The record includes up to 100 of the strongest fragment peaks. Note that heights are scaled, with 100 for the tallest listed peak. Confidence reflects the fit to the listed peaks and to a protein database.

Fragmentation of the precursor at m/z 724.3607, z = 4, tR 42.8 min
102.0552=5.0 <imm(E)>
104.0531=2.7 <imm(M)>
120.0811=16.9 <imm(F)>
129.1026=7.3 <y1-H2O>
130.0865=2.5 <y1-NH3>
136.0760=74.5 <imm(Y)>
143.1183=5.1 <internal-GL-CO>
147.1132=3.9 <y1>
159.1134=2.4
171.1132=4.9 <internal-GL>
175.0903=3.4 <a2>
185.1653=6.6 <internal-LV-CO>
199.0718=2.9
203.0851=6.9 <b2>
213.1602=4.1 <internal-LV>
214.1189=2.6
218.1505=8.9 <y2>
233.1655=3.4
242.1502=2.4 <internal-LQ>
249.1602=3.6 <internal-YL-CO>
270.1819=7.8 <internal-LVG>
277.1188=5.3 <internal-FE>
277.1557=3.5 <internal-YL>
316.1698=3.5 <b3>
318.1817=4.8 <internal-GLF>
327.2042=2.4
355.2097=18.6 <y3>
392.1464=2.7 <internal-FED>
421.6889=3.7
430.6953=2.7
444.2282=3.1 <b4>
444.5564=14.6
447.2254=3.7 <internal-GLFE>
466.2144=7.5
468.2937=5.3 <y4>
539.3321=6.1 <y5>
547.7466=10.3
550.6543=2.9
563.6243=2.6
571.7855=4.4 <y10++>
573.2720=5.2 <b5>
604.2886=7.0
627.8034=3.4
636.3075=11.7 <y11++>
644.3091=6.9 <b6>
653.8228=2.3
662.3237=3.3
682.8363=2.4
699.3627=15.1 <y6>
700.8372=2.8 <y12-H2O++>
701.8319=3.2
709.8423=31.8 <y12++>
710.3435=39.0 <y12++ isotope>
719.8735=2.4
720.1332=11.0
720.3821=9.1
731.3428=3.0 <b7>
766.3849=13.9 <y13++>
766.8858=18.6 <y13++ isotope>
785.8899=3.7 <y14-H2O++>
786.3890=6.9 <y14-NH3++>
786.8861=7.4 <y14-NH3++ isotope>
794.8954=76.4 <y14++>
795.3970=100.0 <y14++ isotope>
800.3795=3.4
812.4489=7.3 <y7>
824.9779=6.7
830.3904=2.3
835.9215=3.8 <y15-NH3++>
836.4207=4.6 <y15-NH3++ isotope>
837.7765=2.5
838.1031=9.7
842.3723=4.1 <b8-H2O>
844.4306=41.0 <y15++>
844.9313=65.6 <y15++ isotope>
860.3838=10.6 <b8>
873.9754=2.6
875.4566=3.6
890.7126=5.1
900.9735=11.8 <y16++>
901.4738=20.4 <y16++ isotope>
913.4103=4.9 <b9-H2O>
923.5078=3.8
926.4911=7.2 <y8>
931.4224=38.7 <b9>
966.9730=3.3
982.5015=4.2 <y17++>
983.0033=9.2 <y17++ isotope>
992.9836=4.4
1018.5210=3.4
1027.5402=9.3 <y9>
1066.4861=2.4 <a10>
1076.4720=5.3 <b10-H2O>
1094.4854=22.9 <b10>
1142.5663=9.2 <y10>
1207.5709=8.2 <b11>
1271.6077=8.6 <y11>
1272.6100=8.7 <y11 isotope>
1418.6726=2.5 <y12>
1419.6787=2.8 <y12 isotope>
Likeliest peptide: MALQEASEAYLVGLFEDTNLC[Carbamidomethyl]AIHAK (prob. 0.99)
Formula: C127H200N32O41S2 | Calculated monoisotopic mass: 2893.3990 Da | Precursor error: +5.1 ppm | Bond coverage: 24 of 25 | Source protein: Histone H3.2 (H3C15, Q71DI3) | Position in protein: 91-116 | Protein's organism: Homo sapiens | Residues the ladder does not order: M1-A2

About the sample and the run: Source species: Homo sapiens. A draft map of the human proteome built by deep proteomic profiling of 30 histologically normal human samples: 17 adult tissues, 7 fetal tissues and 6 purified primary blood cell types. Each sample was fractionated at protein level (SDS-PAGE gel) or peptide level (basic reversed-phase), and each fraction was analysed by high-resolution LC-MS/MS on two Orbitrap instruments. Experimental condition: clinical group: histologically normal; time: fetal; material: ovary; extract: basic reversed-phase peptide fractionation; method: basic reversed-phase fractionation, LTQ Orbitrap Velos; fraction: 01. Peptide fragmentation: HCD.